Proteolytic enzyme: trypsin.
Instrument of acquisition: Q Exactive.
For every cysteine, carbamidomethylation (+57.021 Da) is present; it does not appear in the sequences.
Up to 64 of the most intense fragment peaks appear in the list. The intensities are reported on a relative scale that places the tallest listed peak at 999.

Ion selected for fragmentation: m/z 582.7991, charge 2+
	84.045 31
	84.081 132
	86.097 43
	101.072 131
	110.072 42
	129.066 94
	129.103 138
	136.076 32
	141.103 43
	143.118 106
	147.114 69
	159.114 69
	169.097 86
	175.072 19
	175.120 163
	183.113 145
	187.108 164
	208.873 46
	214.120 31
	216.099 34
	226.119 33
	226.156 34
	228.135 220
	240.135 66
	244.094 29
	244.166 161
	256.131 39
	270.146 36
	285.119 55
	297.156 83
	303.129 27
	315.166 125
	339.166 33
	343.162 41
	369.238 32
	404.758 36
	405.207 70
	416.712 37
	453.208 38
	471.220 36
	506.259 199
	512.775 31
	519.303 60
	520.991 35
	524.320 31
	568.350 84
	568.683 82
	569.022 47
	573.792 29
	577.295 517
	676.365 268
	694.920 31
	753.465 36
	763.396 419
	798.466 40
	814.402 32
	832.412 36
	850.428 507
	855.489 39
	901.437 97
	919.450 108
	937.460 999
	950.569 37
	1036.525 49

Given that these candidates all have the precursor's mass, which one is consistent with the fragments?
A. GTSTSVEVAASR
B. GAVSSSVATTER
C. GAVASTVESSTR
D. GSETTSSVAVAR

Chosen: B (GAVSSSVATTER). Matched b and y ions per candidate: 2 for A, 12 for B, 5 for C and 2 for D.

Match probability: 99%
Identified fragments: 84.045 Imm-E-H2O | 101.072 a2 | 129.066 b2 | 159.114 internal VS-CO | 169.097 internal VS-H2O | 175.072 internal SS | 175.120 y1 | 187.108 internal VS | 228.135 b3 | 297.156 b4-H2O | 315.166 b4 | 405.207 y3 | 416.712 y8-H2O++ | 471.220 b6-H2O | 506.259 y4 | 573.792 precursor-H2O++ | 577.295 y5 | 676.365 y6 | 763.396 y7 | 832.412 y8-H2O | 850.428 y8 | 919.450 y9-H2O | 937.460 y9 | 1036.525 y10